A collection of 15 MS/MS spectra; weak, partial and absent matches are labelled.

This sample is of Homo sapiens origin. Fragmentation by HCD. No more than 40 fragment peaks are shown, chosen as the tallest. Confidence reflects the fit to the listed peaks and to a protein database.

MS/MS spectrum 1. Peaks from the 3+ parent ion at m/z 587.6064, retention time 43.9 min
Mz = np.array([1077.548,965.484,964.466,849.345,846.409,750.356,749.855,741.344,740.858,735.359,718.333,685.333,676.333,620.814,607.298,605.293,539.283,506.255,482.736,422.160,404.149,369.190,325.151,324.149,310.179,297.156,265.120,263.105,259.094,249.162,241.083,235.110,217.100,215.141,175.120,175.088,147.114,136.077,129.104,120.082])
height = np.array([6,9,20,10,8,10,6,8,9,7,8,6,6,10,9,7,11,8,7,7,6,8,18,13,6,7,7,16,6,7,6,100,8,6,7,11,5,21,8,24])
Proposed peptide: DFQ[Deamidated]EYLTQQTHHVN - 0.99
Error: +9.8 ppm | Backbone bonds with an ion: 9 of 13
Annotated peaks: a2 = 235.11, imm(F) = 120.08, imm(Y) = 136.08, y8 = 964.47, b2 = 263.11, y9++ = 539.28, y10++ = 620.81, y12++ iso1 = 750.36, y5 = 607.30, y12-H2O++ = 740.86, y4 = 506.26, y3 = 369.19, y12-NH3++ = 741.34, y6-NH3 = 718.33, y8++ = 482.74, y6 = 735.36, Q[Deamidated]EY internal = 422.16, Q[Deamidated]E internal = 259.09, y12++ = 749.86, y11-H2O++ = 676.33, Q[Deamidated]E-H2O internal = 241.08, y11++ = 685.33, Q[Deamidated]EY-H2O internal = 404.15, y9 = 1077.55, LT internal = 215.14

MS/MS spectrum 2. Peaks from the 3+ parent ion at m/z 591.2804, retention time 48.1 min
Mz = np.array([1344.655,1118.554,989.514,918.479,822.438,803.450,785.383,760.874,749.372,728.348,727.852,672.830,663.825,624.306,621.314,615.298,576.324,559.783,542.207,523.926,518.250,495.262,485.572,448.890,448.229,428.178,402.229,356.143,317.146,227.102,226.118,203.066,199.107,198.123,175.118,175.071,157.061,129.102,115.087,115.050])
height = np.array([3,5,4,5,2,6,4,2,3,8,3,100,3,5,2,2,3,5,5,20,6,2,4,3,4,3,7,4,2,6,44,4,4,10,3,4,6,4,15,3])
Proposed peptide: SDPQPEEADGGLKSWR - 0.99
Error: +1.2 ppm | Backbone bonds with an ion: 10 of 15
Annotated peaks: y12++ = 672.83, PQ internal = 226.12, y14+++ = 523.93, PQ-CO internal = 198.12, y13-NH3++ = 728.35, y7++ = 402.23, y7 = 803.45, PE internal = 227.10, PEEAD internal = 542.21, y11++ = 624.31, y10 = 1118.55, y8 = 918.48, y10++ = 559.78, y14++ = 785.38, b2 = 203.07, a2 = 175.07, y9 = 989.51, PE-CO internal = 199.11, PEE internal = 356.14, y3 = 448.23, y13-H2O++ = 727.85, y1 = 175.12, y12-H2O++ = 663.83, b4 = 428.18, y12 = 1344.66, GG internal = 115.05, y4 = 576.32, y11-H2O++ = 615.30, y9++ = 495.26

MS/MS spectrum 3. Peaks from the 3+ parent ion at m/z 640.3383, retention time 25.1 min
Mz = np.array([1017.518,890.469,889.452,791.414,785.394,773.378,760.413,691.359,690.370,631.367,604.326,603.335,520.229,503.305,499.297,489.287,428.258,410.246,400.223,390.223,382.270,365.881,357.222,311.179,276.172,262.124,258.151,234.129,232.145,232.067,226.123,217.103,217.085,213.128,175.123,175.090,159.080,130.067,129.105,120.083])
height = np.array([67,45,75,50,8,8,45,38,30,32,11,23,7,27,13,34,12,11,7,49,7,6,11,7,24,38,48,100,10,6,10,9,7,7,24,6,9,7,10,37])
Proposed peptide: ERAKRNFQEEQINTR - 0.60
Annotated peaks: y7 = 889.45, imm(F) = 120.08, y2 = 276.17, y12-NH3++ = 773.38

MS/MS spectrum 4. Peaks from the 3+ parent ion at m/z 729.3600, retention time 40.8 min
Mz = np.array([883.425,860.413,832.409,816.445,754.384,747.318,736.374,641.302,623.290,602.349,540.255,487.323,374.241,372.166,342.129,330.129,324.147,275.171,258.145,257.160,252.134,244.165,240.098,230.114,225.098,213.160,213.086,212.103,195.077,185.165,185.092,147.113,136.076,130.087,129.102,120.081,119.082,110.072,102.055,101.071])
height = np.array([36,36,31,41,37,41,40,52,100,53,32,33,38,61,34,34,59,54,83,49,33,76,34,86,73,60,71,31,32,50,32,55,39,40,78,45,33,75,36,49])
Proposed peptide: HSFPATLETQ[Deamidated]EQDVDLVQK - 0.55 / HSFPATLETQEQ[Deamidated]DVDLVQK - 0.35
Annotated peaks for the first candidate: b6-H2O = 623.29, y2-NH3 = 258.15, y1-H2O = 129.10, y4++ = 244.17, imm(H) = 110.07, b2 = 225.10, b3 = 372.17, LV internal = 213.16, y1 = 147.11, y2 = 275.17, y5 = 602.35, b6 = 641.30, LV-CO internal = 185.17, y2-H2O = 257.16, imm(Q) = 101.07, imm(F) = 120.08, y7 = 816.45, b7-H2O = 736.37, y1-NH3 = 130.09, y3 = 374.24, b7 = 754.38, b8 = 883.43, imm(E) = 102.06, DVD internal = 330.13, y4 = 487.32, b5 = 540.26

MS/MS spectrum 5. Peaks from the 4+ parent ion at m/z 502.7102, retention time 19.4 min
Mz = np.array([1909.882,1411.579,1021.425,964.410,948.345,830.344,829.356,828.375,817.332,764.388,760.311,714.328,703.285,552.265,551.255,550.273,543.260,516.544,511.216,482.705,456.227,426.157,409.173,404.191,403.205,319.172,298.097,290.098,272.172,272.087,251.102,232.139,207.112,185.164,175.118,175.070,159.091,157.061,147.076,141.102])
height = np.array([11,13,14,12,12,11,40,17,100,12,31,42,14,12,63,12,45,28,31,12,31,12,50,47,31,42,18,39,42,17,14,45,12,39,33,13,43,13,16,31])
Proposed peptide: IWC[Carbamidomethyl]HQC[Carbamidomethyl]TGFGGC[Carbamidomethyl]SHGSR as its M+1 isotope - 0.90
Backbone bonds with an ion: 10 of 16
Annotated peaks: y8 = 817.33, y8++ = 409.17, y5 = 543.26, imm(W) = 159.09, a2 = 272.17, y3 = 319.17, y1 = 175.12, y7 = 760.31, y10++ = 511.22, y4 = 456.23, y14+++ = 516.54, C[Carbamidomethyl]H internal = 298.10, y6 = 703.29, y10 = 1021.43, y9 = 964.41, C[Carbamidomethyl]HQ internal = 426.16, y9++ = 482.71

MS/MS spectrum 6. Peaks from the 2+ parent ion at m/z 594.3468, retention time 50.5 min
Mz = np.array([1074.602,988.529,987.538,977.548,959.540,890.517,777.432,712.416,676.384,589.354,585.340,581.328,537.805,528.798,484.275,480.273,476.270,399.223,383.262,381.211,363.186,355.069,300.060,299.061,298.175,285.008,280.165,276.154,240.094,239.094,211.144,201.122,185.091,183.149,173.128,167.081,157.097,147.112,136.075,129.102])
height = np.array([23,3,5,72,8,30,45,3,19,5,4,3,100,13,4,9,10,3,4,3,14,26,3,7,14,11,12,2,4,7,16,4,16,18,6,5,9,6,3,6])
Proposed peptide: LPSLTSLLSEK - 0.99
Error: -1.6 ppm | Backbone bonds with an ion: 10 of 10
Annotated peaks: y10++ = 537.81, y9 = 977.55, y7 = 777.43, y8 = 890.52, y10 = 1074.60, y6 = 676.38, a2 = 183.15, b2 = 211.14, PS internal = 185.09, b3 = 298.18, y3 = 363.19, y10-H2O++ = 528.80, b3-H2O = 280.17, y4 = 476.27, y9-H2O++ = 480.27, PS-CO internal = 157.10, y9-H2O = 959.54, y1 = 147.11, SL-CO internal = 173.13, y1-H2O = 129.10, y5 = 589.35, PS-H2O internal = 167.08, precursor-H2O++ = 585.34, SL internal = 201.12, PSLT internal = 399.22, b6-H2O = 581.33, b7 = 712.42, y2 = 276.15

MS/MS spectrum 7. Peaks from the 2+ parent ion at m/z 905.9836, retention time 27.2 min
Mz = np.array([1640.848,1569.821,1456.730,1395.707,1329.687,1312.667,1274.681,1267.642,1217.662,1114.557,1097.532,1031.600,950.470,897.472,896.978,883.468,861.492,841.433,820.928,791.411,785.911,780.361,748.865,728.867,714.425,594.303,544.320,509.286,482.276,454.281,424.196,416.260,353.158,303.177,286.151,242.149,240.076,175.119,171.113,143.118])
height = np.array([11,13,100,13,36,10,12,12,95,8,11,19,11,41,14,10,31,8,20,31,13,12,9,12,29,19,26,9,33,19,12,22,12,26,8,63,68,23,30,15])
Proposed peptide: [Acetyl]-QALQMRQQQLQLQR - 0.90
Error: -5.8 ppm | Backbone bonds with an ion: 4 of 13
Annotated peaks: precursor-NH3++ = 897.47, y4 = 544.32, y2 = 303.18, y1 = 175.12, y3 = 416.26, precursor-H2O++ = 896.98, b11 = 1395.71, b10 = 1267.64, y2-NH3 = 286.15

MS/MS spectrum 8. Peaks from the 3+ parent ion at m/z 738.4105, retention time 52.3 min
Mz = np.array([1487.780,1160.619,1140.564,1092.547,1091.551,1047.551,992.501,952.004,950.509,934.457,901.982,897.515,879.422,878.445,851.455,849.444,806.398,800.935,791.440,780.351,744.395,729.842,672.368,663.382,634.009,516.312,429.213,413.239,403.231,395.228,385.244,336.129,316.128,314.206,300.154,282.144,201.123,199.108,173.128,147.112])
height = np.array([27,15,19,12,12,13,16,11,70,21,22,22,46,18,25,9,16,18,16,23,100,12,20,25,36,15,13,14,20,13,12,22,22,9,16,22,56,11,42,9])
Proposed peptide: SLLPTTLPTSTGFPKPNSQVK - 0.90
Error: -0.3 ppm | Backbone bonds with an ion: 9 of 20
Annotated peaks: y14++ = 744.40, y18++ = 950.51, b2 = 201.12, a2 = 173.13, y18+++ = 634.01, y14 = 1487.78, y16++ = 851.46, PTT-H2O internal = 282.14, y17++ = 901.98, y8 = 897.52, y6 = 672.37, y15++ = 800.94, PTT internal = 300.15, LPTT internal = 413.24, PT internal = 199.11, b3 = 314.21, y1 = 147.11

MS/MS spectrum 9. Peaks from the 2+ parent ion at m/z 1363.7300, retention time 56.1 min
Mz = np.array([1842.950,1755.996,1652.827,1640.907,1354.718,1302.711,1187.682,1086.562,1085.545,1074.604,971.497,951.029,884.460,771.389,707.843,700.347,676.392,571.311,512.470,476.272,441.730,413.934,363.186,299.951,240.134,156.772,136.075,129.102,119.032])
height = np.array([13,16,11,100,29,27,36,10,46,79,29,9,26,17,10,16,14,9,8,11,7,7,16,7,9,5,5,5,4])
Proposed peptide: ALEKEEALSNPGALDLPSLTSLLSEK as its M+1 isotope - 0.90
Backbone bonds with an ion: 12 of 25
Annotated peaks: y16 = 1640.91, y10 = 1074.60, b10 = 1085.55, y11 = 1187.68, precursor-NH3++ = 1354.72, b9 = 971.50, y12 = 1302.71, b8 = 884.46, b7 = 771.39, y3 = 363.19, b6 = 700.35, y6 = 676.39, y4 = 476.27, b5 = 571.31, y1-H2O = 129.10

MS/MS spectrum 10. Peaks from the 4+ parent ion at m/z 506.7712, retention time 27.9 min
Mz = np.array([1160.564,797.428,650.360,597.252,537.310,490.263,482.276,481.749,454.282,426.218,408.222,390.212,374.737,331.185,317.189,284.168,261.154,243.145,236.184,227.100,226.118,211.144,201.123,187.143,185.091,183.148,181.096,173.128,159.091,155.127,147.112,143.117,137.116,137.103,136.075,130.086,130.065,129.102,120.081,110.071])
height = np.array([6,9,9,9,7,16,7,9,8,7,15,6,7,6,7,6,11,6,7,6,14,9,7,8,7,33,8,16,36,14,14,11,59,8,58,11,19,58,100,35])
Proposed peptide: KPISTHTVDFTFNKFNK - 0.90
Error: +1.5 ppm | Backbone bonds with an ion: 7 of 16
Annotated peaks: imm(F) = 120.08, y1-H2O = 129.10, imm(H) = 110.07, b9++ = 490.26, y3 = 408.22, y1 = 147.11, y2 = 261.15, y1-NH3 = 130.09, b9-NH3++ = 481.75, y6 = 797.43, y5 = 650.36, y2-H2O = 243.15, y9 = 1160.56, y3-H2O = 390.21

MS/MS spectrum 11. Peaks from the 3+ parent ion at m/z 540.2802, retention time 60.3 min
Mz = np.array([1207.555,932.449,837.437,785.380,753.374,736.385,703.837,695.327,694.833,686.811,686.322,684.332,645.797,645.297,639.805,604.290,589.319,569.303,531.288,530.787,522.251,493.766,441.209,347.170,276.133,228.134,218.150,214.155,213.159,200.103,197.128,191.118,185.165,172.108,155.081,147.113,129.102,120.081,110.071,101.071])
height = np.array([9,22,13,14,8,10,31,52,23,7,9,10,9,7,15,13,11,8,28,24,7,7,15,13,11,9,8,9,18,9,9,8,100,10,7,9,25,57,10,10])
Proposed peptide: LVQAFQFTDKHGEV - 0.99
Error: +2.3 ppm | Backbone bonds with an ion: 9 of 13
Annotated peaks: a2 = 185.17, imm(F) = 120.08, y12-NH3++ = 695.33, y12++ = 703.84, y12-H2O++ = 694.83, y8 = 932.45, b2 = 213.16, y11++ = 639.81, y4 = 441.21, y7 = 785.38, QAF internal = 347.17, y10++ = 604.29, FQ internal = 276.13, imm(H) = 110.07, imm(Q) = 101.07, y6 = 684.33, QA-CO internal = 172.11, VQ internal = 228.13, y10 = 1207.56, QA internal = 200.10, y13++ = 753.37, y5 = 569.30, y9-NH3++ = 522.25

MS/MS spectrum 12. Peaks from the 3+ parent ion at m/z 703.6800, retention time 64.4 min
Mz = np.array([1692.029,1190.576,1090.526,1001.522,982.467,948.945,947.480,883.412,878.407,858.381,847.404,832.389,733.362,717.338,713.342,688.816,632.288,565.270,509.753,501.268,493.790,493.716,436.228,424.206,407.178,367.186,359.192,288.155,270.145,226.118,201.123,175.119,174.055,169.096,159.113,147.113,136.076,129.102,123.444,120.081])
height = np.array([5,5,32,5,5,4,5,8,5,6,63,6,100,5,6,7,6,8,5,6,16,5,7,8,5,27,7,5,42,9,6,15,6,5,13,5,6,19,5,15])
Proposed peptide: SSLAEGSVTSVGSVNPAENFR as its M+1 isotope - 0.90
Backbone bonds with an ion: 9 of 20
Annotated peaks: y6 = 733.36, y7 = 847.40, b3-H2O = 270.15, y10 = 1090.53, y6++ = 367.19, imm(F) = 120.08, y1 = 175.12, y4 = 565.27, y7++ = 424.21, b4 = 359.19, y3 = 436.23, SL internal = 201.12, b7 = 632.29, b8-H2O = 713.34, b3 = 288.16, PA internal = 169.10

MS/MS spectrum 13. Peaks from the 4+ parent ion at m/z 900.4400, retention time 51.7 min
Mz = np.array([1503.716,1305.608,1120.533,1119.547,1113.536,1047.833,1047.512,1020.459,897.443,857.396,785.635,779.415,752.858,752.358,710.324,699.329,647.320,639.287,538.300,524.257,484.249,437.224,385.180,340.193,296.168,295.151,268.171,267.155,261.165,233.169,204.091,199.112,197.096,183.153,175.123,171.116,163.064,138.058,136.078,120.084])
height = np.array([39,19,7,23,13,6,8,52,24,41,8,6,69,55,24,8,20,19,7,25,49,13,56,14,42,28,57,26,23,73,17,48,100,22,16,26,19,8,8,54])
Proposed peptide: [Carbamyl]-SKPDTTAPPSSPKVTYKAPVPTGEVYFADSFDR - 0.50
Annotated peaks: imm(F) = 120.08, y8 = 1020.46, y7 = 857.40, y4 = 524.26, y6 = 710.32, imm(Y) = 136.08

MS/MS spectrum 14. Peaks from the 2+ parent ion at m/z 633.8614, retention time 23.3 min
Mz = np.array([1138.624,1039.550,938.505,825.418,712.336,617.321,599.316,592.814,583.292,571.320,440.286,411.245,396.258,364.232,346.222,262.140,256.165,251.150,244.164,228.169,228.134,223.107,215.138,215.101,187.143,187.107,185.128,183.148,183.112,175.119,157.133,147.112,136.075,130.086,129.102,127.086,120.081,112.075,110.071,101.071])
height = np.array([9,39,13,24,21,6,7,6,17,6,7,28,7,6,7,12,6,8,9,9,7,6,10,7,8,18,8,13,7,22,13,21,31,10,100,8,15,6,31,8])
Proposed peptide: KVTLLEGDHVR - 0.99
Error: -0.7 ppm | Backbone bonds with an ion: 8 of 10
Annotated peaks: y9 = 1039.55, imm(H) = 110.07, y3 = 411.25, y7 = 825.42, y1 = 175.12, y6 = 712.34, y5 = 583.29, y8 = 938.51, y10 = 1138.62, b2 = 228.17

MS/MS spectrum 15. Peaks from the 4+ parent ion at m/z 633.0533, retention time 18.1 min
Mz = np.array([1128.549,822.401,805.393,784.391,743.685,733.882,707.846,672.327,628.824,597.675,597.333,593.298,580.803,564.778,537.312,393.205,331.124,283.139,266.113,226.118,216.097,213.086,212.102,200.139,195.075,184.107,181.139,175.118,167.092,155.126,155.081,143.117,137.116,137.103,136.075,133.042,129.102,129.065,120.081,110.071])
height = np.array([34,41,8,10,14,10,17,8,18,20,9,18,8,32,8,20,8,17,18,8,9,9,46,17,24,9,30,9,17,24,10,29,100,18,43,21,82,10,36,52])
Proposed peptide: NPAC[Carbamidomethyl]SGANIC[Carbamidomethyl]QVKPNDQHFSRK as its M+1 isotope - 0.90
Backbone bonds with an ion: 6 of 21
Annotated peaks: y1-H2O = 129.10, imm(H) = 110.07, b2 = 212.10, y13++ = 822.40, imm(F) = 120.08, y9 = 1128.55, y9++ = 564.78, b2-NH3 = 195.08, imm(C(cam)) = 133.04, y6-NH3++ = 393.21, b3-NH3 = 266.11, y10++ = 628.82, b3 = 283.14, GA internal = 129.07, SGA internal = 216.10, a2 = 184.11, y4 = 537.31